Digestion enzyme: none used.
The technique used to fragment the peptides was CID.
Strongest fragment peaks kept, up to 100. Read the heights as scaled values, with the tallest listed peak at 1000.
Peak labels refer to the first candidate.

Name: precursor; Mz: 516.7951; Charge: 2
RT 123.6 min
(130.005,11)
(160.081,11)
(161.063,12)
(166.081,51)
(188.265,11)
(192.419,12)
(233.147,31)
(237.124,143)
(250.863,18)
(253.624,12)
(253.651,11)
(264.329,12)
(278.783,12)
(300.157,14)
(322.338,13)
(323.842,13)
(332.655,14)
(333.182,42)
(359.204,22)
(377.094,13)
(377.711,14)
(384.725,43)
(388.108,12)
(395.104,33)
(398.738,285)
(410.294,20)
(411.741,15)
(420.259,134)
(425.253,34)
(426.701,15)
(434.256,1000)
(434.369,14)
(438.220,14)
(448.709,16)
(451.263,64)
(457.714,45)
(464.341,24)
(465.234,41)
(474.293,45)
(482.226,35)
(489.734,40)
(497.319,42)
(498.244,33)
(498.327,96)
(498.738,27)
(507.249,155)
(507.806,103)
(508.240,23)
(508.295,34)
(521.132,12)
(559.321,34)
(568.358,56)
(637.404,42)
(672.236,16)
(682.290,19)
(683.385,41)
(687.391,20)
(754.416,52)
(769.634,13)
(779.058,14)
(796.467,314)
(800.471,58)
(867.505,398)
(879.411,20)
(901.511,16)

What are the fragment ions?
237.124 = y2 | 465.234 = y4 | 497.319 = b5 | 568.358 = b6 | 683.385 = b7 | 796.467 = b8 | 398.738 = b8 2+ | 867.505 = b9 | 434.256 = b9 2+ | 425.253 = b9-H2O 2+ | 300.157 = int. LAD

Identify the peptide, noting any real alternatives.
GRVALADIAF (99%)

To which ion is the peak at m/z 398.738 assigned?
The ion b8 2+ gives the peak at m/z 398.738; it corresponds to the first 8 residues (GRVALADI), charge 2+.

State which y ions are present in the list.
y2 and y4.

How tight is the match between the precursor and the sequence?
theoretical_mz=516.7955; error=-0.7 ppm.